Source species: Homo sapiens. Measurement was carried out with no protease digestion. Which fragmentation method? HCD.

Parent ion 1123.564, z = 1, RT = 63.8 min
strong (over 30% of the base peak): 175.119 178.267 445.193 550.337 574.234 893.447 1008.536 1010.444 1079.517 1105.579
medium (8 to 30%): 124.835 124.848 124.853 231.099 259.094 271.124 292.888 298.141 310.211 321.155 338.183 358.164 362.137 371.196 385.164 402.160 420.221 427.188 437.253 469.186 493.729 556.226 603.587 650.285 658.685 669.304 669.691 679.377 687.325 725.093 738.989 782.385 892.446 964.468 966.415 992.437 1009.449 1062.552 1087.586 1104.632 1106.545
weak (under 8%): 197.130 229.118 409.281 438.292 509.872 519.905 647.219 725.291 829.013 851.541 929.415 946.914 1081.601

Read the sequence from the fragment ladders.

The precursor m/z of 1123.564 at charge 1+ translates to a neutral mass of 1122.557 Da.

y ladder, read from the C-terminal end, beginning with water plus a proton (19.018):
y1 175.119: +156.101 = R
y2 338.183: +163.064 = Y
y3 437.253: +99.070 = V
y4 550.337: +113.084 = L/I
y5 679.377: +129.040 = E
y 1008.536: +329.159 = an open gap
Going from the last y ion to the whole peptide (MH+): 115.03 = D

From a start of one proton (1.007), the b ions read from the N-terminal end:
b 445.193: +444.186 = an open gap
b 574.234: +129.041 = E
b 687.325: +113.091 = L/I
Beyond the last b ion, up to the whole peptide (MH+, less water): 418.23 = an open gap

What the steps support is D(329.159 Da)ELVYR; they leave the rest open. L = Leu or Ile.

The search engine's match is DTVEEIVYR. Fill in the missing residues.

329.159 Da is TVE, whose residues add up to 329.159.
Its calculated mass is 1122.556 Da, and the precursor gives 1122.557.

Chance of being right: 99%
Annotated peaks: 1008.536: y8, 574.234: b5, 175.119: y1, 550.337: y4, 445.193: b4, 679.377: y5, 687.325: b6, 1106.545: prec-NH3, 556.226: b5-H2O, 669.304: b6-H2O, 338.183: y2, 437.253: y3, 358.164: int. VEE, 427.188: b4-H2O